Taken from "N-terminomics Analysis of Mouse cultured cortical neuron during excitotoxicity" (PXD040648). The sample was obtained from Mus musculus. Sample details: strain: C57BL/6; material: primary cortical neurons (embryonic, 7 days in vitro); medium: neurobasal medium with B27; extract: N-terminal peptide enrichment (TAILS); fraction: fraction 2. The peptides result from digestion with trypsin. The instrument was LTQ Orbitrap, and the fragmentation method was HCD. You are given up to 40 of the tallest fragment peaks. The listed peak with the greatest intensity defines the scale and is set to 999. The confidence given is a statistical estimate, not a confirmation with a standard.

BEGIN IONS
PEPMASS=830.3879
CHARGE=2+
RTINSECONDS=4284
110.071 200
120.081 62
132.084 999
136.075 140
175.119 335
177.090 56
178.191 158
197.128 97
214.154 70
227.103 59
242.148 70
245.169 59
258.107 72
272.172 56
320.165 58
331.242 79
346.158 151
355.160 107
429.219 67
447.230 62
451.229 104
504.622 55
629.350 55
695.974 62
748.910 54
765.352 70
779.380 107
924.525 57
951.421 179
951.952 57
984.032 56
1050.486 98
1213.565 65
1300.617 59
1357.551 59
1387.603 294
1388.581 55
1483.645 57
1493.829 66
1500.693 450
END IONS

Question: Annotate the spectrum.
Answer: y1+ +R 175.119, y3+ +FE 451.229, y6+ +NAE 765.352, y8+ +GE 951.421, y9+ +V 1050.486, y12+ +SSY 1387.603, y13+ +I 1500.693, b4+ 447.230, b4-H2O+ 429.219, a1+ 132.084, a2+ 245.169, imm F 120.081, imm Y 136.075

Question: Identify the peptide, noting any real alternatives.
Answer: (+28.03)-MISSYVGENAEFER
Conf.: good, 90%
Competing matches: none close

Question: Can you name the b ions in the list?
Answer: b4.

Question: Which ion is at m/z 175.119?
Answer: m/z 175.119 is due to y1+, that is, the last residue (R), charge 1+.

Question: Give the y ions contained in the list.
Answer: y1, y3, y6, y8, y9, y12 and y13.

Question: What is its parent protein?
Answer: Succinyl-CoA:3-ketoacid coenzyme A transferase 1, mitochondrial (Oxct1, Q9D0K2), residues 111 to 124.